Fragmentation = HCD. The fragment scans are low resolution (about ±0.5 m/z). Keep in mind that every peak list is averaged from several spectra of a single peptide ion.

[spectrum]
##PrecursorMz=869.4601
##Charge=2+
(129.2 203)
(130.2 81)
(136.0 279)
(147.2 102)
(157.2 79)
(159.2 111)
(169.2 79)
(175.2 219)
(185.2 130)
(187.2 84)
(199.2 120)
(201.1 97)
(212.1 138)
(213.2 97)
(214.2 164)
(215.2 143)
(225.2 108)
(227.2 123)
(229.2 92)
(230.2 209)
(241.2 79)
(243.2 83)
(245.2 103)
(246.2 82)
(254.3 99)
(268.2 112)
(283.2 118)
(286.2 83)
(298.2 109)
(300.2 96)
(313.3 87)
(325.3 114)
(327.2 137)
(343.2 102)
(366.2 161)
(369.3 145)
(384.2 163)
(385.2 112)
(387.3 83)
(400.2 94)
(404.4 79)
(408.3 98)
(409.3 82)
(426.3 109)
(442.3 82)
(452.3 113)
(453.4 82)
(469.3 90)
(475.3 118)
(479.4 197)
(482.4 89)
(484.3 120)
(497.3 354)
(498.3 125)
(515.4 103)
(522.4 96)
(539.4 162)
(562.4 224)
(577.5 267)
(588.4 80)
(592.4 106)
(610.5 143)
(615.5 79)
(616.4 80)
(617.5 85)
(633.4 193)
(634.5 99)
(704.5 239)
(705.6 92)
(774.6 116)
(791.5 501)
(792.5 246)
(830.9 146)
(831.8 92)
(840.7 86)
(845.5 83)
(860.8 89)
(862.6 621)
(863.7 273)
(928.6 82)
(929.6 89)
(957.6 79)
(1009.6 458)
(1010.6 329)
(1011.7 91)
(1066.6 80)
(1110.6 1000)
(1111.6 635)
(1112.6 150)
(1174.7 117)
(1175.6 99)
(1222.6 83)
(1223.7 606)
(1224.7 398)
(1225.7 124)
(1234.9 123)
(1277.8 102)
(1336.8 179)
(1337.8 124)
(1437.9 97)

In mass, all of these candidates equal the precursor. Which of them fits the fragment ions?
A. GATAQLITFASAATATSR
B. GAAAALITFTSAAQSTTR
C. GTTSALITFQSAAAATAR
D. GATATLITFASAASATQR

Candidate D, GATATLITFASAASATQR.

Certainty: very high, 99%
Peak assignments:
129.2: b2
157.2: y1-H2O
175.2: y1
212.1: b3-H2O
230.2: b3
283.2: b4-H2O
286.2: y2-NH3
384.2: b5-H2O
387.3: y3-NH3
404.4: y3
475.3: y4
497.3: b6-H2O
498.3: b6-H2O 13C
515.4: b6
562.4: y5
610.5: b7-H2O
615.5: y6-H2O
616.4: y6-NH3
633.4: y6
634.5: y6 13C
704.5: y7
705.6: y7 13C
791.5: y8
792.5: y8 13C
845.5: y9-NH3
860.8: precursor-H2O++
862.6: y9
863.7: y9 13C
929.6: b10-H2O
1009.6: y10
1010.6: y10 13C
1110.6: y11
1111.6: y11 13C
1223.7: y12
1224.7: y12 13C
1336.8: y13
1337.8: y13 13C
1437.9: y14